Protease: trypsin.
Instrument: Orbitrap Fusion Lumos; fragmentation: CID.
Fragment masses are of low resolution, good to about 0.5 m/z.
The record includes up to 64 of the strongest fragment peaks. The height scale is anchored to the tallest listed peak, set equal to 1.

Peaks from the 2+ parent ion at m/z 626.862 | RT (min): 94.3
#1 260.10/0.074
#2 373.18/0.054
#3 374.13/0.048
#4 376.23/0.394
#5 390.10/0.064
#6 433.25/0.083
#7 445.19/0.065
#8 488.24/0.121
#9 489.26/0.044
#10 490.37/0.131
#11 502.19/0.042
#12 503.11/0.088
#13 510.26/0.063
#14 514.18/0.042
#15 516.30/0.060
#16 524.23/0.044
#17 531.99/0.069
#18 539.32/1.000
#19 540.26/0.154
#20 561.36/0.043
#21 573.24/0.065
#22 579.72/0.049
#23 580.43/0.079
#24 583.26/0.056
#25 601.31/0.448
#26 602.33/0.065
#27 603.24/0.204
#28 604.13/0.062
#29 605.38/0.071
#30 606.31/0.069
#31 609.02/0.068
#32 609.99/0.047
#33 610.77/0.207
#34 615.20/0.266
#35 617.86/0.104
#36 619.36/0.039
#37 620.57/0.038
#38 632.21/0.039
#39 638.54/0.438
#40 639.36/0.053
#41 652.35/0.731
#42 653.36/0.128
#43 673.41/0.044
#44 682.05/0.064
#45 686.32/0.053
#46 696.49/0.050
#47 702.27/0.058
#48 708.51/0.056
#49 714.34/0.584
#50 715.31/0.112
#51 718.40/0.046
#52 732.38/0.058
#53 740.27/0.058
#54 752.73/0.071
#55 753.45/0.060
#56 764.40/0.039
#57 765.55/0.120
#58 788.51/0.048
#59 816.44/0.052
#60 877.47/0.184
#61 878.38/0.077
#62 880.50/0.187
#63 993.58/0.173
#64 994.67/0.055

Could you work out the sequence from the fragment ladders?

The precursor's neutral mass is 1251.709 Da, given m/z 626.862 and charge 2+.

y series from the C-terminal end, starting value H2O + H+ (19.018):
y1 376.23: +357.21 = K(+229.16)
y2 539.32: +163.09 = Y
y3 652.35: +113.03 = L/I
y4 765.55: +113.20 = L/I
y5 880.50: +114.95 = D
y6 993.58: +113.08 = L/I
Spacing between the final y ion and MH+: 259.14 = a mass that would fit C(+57.02) + V, or M + Q

b ladder (N-terminus first), start = proton (1.007):
b2 260.10: +259.09 = a mass that would fit C(+57.02) + V, or M + Q
b3 373.18: +113.08 = L/I
b4 488.24: +115.06 = D
b5 601.31: +113.07 = L/I
b6 714.34: +113.03 = L/I
b7 877.47: +163.13 = Y
Remaining mass between the last b ion and MH+ - H2O: 357.24 = K(+229.16)

Partial sequence: {259.09}LDLLYK[TMT6plex]. Each L may be isoleucine.

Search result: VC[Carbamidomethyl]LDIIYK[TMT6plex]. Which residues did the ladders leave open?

259.09: VC[Carbamidomethyl], 259.099 by calculation
Calculated mass 1251.710 Da; observed 1251.709 Da.

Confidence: near certain
Assignments: y1 at 376.23, y2 at 539.32, y3 at 652.35, y4 at 765.55, y5 at 880.50, y6 at 993.58, b2 at 260.10, b3 at 373.18, b4 at 488.24, b5 at 601.31, b6 at 714.34, b7 at 877.47, b5-H2O at 583.26, a5 at 573.24, p-H2O++ at 617.86, b4 M+1 at 489.26, y2 M+1 at 540.26, b5 M+1 at 602.33, y3 M+1 at 653.36, b6 M+1 at 715.31, b7 M+1 at 878.38, y6 M+1 at 994.67